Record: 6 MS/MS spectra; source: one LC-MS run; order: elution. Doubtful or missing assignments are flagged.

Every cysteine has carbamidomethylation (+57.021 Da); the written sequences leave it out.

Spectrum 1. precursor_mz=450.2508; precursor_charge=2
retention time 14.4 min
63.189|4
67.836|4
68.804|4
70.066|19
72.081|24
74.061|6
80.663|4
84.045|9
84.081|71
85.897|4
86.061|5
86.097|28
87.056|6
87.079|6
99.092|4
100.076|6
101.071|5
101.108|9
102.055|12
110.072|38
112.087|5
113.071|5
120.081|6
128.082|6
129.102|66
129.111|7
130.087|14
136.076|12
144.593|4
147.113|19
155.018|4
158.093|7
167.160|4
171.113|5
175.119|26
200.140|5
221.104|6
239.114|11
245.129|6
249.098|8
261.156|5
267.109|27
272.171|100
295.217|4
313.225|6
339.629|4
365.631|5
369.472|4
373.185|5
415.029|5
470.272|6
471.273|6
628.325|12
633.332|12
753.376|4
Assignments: 70.07 -> immonium P, 84.05 -> immonium E-H2O, 84.08 -> immonium K-NH3, 86.10 -> immonium L/I, 101.11 -> a1, 102.06 -> immonium E, 112.09 -> immonium R-NH3, 158.09 -> y1-NH3, 175.12 -> y1, 200.14 -> b2, 221.10 -> y4-NH3++, 272.17 -> y2, 295.22 -> b3-H2O, 313.23 -> b3, 628.33 -> b6, 753.38 -> y7-H2O
Proposed sequence: KAIEADPR
Match confidence: 35%
Observed mass: 898.487 Da

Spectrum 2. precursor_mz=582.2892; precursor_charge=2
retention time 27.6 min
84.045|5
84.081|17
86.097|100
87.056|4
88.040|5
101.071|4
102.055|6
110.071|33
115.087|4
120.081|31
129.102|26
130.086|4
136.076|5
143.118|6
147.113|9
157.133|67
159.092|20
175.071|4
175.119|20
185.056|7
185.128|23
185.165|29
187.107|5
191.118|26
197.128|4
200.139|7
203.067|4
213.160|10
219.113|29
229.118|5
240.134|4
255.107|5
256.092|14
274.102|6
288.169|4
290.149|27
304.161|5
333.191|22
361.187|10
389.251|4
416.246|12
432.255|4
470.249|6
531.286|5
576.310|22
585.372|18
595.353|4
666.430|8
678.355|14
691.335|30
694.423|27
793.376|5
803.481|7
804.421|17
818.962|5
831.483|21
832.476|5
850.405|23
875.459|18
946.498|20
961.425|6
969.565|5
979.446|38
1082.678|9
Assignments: 84.05 -> immonium E-H2O, 86.10 -> immonium L/I, 87.06 -> immonium N, 88.04 -> immonium D, 102.06 -> immonium E, 120.08 -> immonium F, 157.13 -> a2, 175.12 -> y1, 185.13 -> b2, 304.16 -> y2, 531.29 -> y4, 678.36 -> y5, 793.38 -> y6, 850.41 -> y7, 961.43 -> y8-H2O, 979.45 -> y8
Proposed sequence: AIEGDFNIER
Match confidence: 98%
Mods: none; Observed mass: 1162.564 Da
Further peaks fit a co-eluting peptide: AFAAIDGSGLSR, charge 2, m/z 582.81; its peaks: 219.11 -> b2, 290.15 -> b3, 361.19 -> b4, 432.26 -> y4, 576.31 -> y6, 691.34 -> y7, 804.42 -> y8, 875.46 -> y9, 946.50 -> y10

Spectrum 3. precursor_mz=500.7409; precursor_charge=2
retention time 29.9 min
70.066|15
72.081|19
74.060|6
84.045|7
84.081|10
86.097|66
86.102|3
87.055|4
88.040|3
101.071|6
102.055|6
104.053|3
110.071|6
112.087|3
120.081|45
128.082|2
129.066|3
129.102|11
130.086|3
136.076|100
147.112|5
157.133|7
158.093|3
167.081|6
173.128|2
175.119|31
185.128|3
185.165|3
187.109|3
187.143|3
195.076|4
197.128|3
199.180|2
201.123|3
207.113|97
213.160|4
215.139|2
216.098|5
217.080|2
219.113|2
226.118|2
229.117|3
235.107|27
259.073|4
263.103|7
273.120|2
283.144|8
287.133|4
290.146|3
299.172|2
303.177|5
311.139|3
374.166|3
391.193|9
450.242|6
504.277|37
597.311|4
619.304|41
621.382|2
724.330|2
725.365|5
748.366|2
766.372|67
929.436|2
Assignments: 74.06 -> immonium T, 86.10 -> immonium L/I, 88.04 -> immonium D, 112.09 -> immonium R-NH3, 120.08 -> immonium F, 136.08 -> immonium Y, 158.09 -> y1-NH3, 175.12 -> y1, 187.14 -> internal LT-CO, 197.13 -> internal LT-H2O, 201.12 -> internal DL-CO, 207.11 -> a2, 215.14 -> internal LT, 217.08 -> internal TD, 229.12 -> internal DL, 235.11 -> b2, 263.10 -> internal FD, 273.12 -> y2-NH3, 283.14 -> internal YF-CO, 290.15 -> y2, 311.14 -> internal YF, 374.17 -> y3-NH3, 391.19 -> y3, 504.28 -> y4, 619.30 -> y5, 748.37 -> y6-H2O, 766.37 -> y6, 929.44 -> y7
Proposed sequence: AYFDLTDR
Match confidence: 99%
Mods: none; Observed mass: 999.467 Da

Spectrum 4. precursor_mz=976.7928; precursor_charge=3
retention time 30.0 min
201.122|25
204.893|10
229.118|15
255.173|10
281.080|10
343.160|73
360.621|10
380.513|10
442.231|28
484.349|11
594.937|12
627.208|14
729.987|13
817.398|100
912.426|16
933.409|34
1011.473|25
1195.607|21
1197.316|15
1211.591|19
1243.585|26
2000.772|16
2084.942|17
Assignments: none made
Proposed sequence: unidentified
Observed mass: 2927.357 Da

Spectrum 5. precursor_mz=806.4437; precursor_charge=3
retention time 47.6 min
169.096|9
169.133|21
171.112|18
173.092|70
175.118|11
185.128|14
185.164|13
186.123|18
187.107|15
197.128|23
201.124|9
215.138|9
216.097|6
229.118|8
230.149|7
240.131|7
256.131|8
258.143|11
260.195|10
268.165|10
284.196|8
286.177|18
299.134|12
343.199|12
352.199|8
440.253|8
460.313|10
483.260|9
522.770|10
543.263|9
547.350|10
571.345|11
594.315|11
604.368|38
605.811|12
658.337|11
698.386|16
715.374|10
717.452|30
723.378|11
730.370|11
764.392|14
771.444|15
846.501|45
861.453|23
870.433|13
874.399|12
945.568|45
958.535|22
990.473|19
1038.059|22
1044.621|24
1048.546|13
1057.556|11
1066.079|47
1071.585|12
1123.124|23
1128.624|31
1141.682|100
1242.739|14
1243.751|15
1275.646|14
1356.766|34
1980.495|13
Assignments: 169.13 -> internal PV-CO, 171.11 -> internal IG, 173.09 -> b2, 185.13 -> internal AI, 197.13 -> internal PV, 201.12 -> internal SL, 216.10 -> internal NT, 229.12 -> internal VE, 258.14 -> internal IGS, 260.20 -> y2, 268.17 -> b3-H2O, 284.20 -> internal LK[Acetyl], 286.18 -> b3, 343.20 -> b4, 460.31 -> y4, 483.26 -> internal K[Acetyl]NTP, 547.35 -> y5, 571.35 -> y11++, 604.37 -> y6, 717.45 -> y7, 846.50 -> y8, 945.57 -> y9, 1038.06 -> y20++, 1044.62 -> y10, 1057.56 -> y21-H2O++, 1123.12 -> y22++, 1141.68 -> y11, 1242.74 -> y12, 1243.75 -> y12 isotope, 1356.77 -> y13
Proposed sequence: TAIGSM[Oxidation]GGSLK[Acetyl]NTPVVELGSTVIK
Match confidence: 90%
Mods: oxidation on M6 and acetylation on K11; Observed mass: 2416.309 Da

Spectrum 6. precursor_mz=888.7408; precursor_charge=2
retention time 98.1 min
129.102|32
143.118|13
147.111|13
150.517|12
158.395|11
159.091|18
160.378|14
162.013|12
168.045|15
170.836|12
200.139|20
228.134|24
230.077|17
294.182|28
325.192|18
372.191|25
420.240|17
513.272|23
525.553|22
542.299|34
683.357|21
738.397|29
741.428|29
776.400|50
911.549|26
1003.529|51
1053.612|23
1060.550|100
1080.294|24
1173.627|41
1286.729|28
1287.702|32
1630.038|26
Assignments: none made
Proposed sequence: none found
Observed mass: 1775.467 Da

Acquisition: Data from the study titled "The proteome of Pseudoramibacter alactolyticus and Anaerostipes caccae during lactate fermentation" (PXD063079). The study covers Anaerostipes caccae and Pseudoramibacter alactolyticus. Protein cleavage by trypsin. The peptide ions were fragmented by HCD; the mass spectrometer was Q Exactive.